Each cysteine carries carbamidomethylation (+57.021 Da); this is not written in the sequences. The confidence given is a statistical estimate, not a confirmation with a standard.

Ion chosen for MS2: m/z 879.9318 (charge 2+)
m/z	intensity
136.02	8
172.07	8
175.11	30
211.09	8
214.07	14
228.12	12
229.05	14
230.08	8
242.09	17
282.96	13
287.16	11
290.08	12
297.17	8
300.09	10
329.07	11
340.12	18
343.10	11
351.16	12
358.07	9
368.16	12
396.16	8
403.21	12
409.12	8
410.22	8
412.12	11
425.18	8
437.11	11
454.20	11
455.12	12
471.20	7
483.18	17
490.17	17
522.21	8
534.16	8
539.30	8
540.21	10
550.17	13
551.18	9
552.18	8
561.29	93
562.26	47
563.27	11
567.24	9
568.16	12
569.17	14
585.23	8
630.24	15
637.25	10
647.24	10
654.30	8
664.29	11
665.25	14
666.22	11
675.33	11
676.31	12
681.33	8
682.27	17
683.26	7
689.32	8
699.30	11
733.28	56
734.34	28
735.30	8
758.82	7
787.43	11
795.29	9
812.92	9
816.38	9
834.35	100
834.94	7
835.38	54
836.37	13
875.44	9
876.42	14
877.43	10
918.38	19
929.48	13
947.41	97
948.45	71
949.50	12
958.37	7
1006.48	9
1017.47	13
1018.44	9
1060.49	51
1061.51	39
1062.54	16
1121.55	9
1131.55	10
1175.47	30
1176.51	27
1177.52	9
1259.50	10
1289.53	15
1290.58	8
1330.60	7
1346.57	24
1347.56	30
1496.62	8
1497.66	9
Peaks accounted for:
- 175.11: y1+
- 290.08: y2+
- 403.21: y3+
- 490.17: y4+
- 561.29: y5+
- 676.31: y6+
- 733.28: y7+
- 834.35: y8+
- 947.41: y9+
- 1060.49: y10+
- 1175.47: y11+
- 1289.53: y12+
- 1346.57: y13+
- 228.12: b2+
- 699.30: b8+
- 211.09: b2-NH3+
- 396.16: b5-NH3+
- 567.24: b7-NH3+
- 681.33: b8-H2O+
- 682.27: b8-NH3+
- 795.29: b9-NH3+
- 683.26: b8-NH3+ 13C
- 734.34: y7+ 13C
- 948.45: y9+ 13C
- 1061.51: y10+ 13C
- 1176.51: y11+ 13C
- 1290.58: y12+ 13C
Proposed sequence: LNGGAGNDILTGDASIDR [0.99]
Modified residues: none; Molecular formula: C71H119N23O29; Precursor error: -3.0 ppm; Intensity explained: 48%; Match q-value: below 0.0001; Protein match: Hemolysin-type calcium-binding region (Tery_3467, Q10YW6); Protein positions: 1048-1065

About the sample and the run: Sample origin: Trichodesmium erythraeum IMS101. The sample: strain: IMS101. Protease: trypsin. Instrument = Orbitrap Fusion. MS2 resolution: low (0.5 m/z tolerance).